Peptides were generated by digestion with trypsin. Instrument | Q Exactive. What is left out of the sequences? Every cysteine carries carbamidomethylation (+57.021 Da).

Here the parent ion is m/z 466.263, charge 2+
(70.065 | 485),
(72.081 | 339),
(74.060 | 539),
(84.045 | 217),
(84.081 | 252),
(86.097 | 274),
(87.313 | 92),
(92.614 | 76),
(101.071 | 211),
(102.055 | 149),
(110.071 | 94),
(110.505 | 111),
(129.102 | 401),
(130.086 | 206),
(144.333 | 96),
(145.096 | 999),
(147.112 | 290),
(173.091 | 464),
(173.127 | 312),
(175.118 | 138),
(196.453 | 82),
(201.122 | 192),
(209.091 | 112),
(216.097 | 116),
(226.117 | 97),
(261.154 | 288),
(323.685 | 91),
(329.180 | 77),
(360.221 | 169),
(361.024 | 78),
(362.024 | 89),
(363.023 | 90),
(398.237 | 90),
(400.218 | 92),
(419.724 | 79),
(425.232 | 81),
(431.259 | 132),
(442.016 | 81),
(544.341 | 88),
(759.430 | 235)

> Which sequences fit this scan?
TATNLAVNK
Probability correct: 0.99

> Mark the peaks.
145.10: a2 | 74.06: a1 | 173.09: b2 | 129.10: y1-H2O | 72.08: immonium V | 147.11: y1 | 261.15: y2 | 86.10: immonium L/I | 84.08: immonium K-NH3 | 759.43: y7 | 130.09: y1-NH3 | 360.22: y3 | 431.26: y4 | 216.10: internal TN | 400.22: internal ATNL | 398.24: internal NLAV | 544.34: y5 | 329.18: internal TNL

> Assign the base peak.
m/z 145.096, ion a2, the first 2 residues (TA), charge 1+, minus CO.

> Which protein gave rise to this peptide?
T-complex protein 1 subunit eta (CCT7, A0A671TU70), residues 147 to 155.